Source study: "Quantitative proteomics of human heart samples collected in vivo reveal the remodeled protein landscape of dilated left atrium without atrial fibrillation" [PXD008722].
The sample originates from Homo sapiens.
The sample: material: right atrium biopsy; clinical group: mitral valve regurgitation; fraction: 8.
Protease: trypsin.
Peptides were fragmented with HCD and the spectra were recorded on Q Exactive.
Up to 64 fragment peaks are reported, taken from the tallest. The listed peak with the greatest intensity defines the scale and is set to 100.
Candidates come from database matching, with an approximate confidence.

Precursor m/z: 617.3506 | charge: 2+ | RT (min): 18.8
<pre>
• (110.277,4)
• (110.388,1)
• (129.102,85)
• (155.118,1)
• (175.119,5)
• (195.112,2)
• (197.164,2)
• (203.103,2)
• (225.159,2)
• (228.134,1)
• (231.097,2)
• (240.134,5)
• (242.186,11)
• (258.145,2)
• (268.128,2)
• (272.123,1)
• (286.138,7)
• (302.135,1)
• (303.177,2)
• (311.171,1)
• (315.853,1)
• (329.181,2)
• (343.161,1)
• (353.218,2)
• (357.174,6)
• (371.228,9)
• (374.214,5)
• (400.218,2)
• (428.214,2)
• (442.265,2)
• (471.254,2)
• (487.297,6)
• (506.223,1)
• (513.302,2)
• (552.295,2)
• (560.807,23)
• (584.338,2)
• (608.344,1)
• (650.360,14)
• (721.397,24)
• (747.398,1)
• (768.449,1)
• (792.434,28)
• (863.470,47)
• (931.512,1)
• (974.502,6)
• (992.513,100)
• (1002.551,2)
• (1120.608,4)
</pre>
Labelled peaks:
m/z 175.119: y1
m/z 303.177: y2
m/z 374.214: y3
m/z 487.297: y4
m/z 650.360: y5
m/z 721.397: y6
m/z 792.434: y7
m/z 863.470: y8
m/z 992.513: y9
m/z 1120.608: y10
m/z 560.807: y10^2
m/z 242.186: b2
m/z 371.228: b3
m/z 442.265: b4
m/z 513.302: b5
m/z 584.338: b6
m/z 747.398: b7
m/z 974.502: y9-H2O
m/z 552.295: y10-NH3^2
m/z 225.159: b2-NH3
m/z 353.218: b3-H2O
m/z 608.344: p-H2O^2
m/z 240.134: int KE-H2O
m/z 258.145: int KE
m/z 272.123: int EAA
m/z 311.171: int KEA-H2O
m/z 329.181: int KEA
m/z 343.161: int EAAA
m/z 400.218: int KEAA
Match: IKEAAAYIAQR [99%]
Monoisotopic mass: 1232.6877 Da | Intensity explained: 71% | Backbone bonds with an ion: 10 of 10 | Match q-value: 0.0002 | From protein: Myomesin-1 (MYOM1, P52179) | Location: 159-169 | Species: Homo sapiens | Order not fixed by the main ion series: none